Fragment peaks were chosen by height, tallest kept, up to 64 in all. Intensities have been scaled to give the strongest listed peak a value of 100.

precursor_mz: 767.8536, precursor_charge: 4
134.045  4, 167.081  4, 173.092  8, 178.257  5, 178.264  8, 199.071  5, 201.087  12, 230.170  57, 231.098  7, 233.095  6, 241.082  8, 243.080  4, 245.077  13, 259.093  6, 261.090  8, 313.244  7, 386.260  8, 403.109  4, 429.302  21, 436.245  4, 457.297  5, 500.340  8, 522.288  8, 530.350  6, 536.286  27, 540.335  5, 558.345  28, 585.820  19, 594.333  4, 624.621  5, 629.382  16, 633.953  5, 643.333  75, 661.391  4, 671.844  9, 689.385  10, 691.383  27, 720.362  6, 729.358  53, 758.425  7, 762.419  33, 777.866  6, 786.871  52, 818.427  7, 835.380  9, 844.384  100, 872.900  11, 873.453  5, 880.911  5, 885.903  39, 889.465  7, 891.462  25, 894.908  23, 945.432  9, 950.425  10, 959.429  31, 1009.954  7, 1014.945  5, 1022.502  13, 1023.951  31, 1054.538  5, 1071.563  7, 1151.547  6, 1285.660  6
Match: [+229.1629]-LERENAEVDGDDDTEEMEAK[+229.1629]AED - 99%
Modified residues: a TMT 6/10/11-plex tag on the N-terminus and a TMT 6/10/11-plex tag on K20; Precursor mass error: +1.2 ppm; Intensity explained: 86%; Cleavages seen: 15 of 22; Protein match: Eukaryotic translation initiation factor 2 subunit 1 (Eif2s1, G3H1M4); Position in protein: 293-315; Protein's organism: Cricetulus griseus; Neutral mass: 3067.385 Da
Annotation: 134.045 y_1 | 173.092 internal-AE-CO | 201.087 internal-AE | 230.170 cleaved tag | 231.098 internal-TE | 233.095 internal-EM-CO | 241.082 internal-EE-H2O | 243.080 internal-EM-H2O | 245.077 y_2-H2O | 259.093 internal-EE | 261.090 internal-EM | 403.109 internal-DGDD | 429.302 internal-AK[+229.1629] | 436.245 b_5^2 | 500.340 internal-AK[+229.1629]A | 536.286 b_7^2 | 540.335 internal-EAK[+229.1629]-H2O | 558.345 internal-EAK[+229.1629] | 585.820 b_8^2 | 629.382 internal-EAK[+229.1629]A | 643.333 b_9^2 | 671.844 b_10^2 | 689.385 internal-MEAK[+229.1629] | 691.383 y_4 | 729.358 b_11^2 | 762.419 y_5 | 777.866 b_12-H2O^2 | 786.871 b_12^2 | 835.380 b_13-H2O^2 | 844.384 b_13^2 | 873.453 y_6-H2O | 885.903 b_14-H2O^2 | 891.462 y_6 | 894.908 b_14^2 | 950.425 b_15-H2O^2 | 959.429 b_15^2 | 1014.945 b_16-H2O^2 | 1022.502 y_7 | 1023.951 b_16^2 | 1054.538 b_7-NH3 | 1071.563 b_7 | 1151.547 y_8 | 1285.660 b_9

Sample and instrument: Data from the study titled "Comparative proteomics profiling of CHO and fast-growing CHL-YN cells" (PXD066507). Sample from Cricetulus griseus. The study compares the proteomes of antibody-producing Chinese hamster lung (CHL-YN) cells, antibody-producing CHO-K1 cells and Chinese hamster lung tissue. The aim is to find which features of the fast-growing CHL-YN host come from the tissue and which are unique to the cell line. Biological triplicates of each group were TMT10plex-labelled, pooled and fractionated into 24 fractions, so each run holds all groups. Recorded for this sample: tmt channels: CHO-K1-IgG cells, CHL-YN-IgG cells, lung tissue (triplicates); fraction: 23. Protease: trypsin. Mass spectrometer: Orbitrap Fusion Lumos. Fragmentation method: HCD.